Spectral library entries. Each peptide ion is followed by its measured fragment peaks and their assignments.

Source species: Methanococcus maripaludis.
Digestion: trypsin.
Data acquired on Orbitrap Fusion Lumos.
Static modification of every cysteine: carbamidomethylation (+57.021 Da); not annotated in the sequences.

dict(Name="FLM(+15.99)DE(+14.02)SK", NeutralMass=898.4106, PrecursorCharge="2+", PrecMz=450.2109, peakList=[(84.08, 4, "immonium K-NH3"), (86.10, 15, "immonium L/I"), (116.07, 4), (120.08, 100, "immonium F"), (129.10, 6, "y1-H2O+"), (130.09, 3, "y1-NH3+"), (147.11, 5, "y1+"), (180.10, 4), (183.11, 2), (199.07, 2), (201.12, 1), (213.09, 1, "int. E(+14.02)S-H2O"), (216.13, 3, "y2-H2O+"), (231.10, 2, "int. E(+14.02)S"), (233.16, 46, "a2+"), (234.14, 12, "y2+"), (259.09, 2, "int. DE(+14.02)"), (261.13, 2, "int. LM(+15.99)"), (261.16, 7, "b2+"), (263.07, 8, "int. M(+15.99)D"), (288.14, 1), (312.15, 2), (342.13, 3), (344.68, 4, "y6-CH4SO++"), (346.12, 1, "int. DE(+14.02)S"), (359.19, 8, "y3-H2O+"), (376.15, 3, "int. LM(+15.99)D"), (376.68, 6, "y6++"), (377.20, 8, "y3+"), (406.13, 7, "int. M(+15.99)DE(+14.02)"), (418.21, 2, "p-CH4SO++"), (474.22, 1, "y4-H2O+"), (492.23, 13, "y4+"), (493.16, 2, "int. M(+15.99)DE(+14.02)S"), (514.25, 1), (543.32, 3), (548.24, 3), (557.25, 2), (575.27, 27, "y5-CH4SO+"), (621.25, 2, "y5-H2O+"), (639.26, 39, "y5+"), (672.36, 1), (688.35, 14, "y6-CH4SO+"), (752.35, 15, "y6+")])
Reliability: good, 90%